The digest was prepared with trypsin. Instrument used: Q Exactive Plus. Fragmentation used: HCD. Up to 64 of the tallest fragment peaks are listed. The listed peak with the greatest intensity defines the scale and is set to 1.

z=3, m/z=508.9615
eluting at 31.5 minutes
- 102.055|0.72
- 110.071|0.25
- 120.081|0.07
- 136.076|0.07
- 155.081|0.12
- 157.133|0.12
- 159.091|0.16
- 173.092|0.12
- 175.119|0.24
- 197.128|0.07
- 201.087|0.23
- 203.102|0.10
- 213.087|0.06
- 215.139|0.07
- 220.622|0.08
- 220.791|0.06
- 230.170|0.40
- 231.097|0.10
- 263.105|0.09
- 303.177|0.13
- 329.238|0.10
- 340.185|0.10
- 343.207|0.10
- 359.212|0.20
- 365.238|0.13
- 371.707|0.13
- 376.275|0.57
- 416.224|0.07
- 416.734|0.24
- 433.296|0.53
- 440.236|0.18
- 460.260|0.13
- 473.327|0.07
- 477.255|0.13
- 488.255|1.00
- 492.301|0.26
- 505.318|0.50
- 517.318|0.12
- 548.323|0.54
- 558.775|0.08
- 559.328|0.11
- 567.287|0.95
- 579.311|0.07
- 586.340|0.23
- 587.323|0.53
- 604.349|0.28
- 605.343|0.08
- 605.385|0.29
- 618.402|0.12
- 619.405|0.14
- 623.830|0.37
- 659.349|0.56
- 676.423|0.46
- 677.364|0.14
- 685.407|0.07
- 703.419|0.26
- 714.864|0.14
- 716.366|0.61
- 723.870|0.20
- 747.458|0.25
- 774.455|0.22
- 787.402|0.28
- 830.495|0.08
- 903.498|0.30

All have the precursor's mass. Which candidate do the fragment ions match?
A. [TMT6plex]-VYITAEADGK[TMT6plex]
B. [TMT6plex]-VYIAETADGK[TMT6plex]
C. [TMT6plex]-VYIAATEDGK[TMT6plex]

Select C ([TMT6plex]-VYIAATEDGK[TMT6plex]).

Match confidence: very strong, 99%
Annotation:
- 376.275: y1
- 433.296: y2
- 548.323: y3
- 677.364: y4
- 329.238: b1
- 492.301: b2
- 605.385: b3
- 676.423: b4
- 747.458: b5
- 659.349: y4-H2O
- 416.224: y6-H2O++
- 830.495: b6-H2O
- 102.055: imm(E)
- 136.076: imm(Y)
- 230.170: intact tag
Apparently also in the isolation window: [TMT6plex]-STVSVAEIEK[TMT6plex] [z=3] - y2 505.318, b3 517.318, b4 604.349, y3 618.402, b5 703.419, b6 774.455, b7 903.498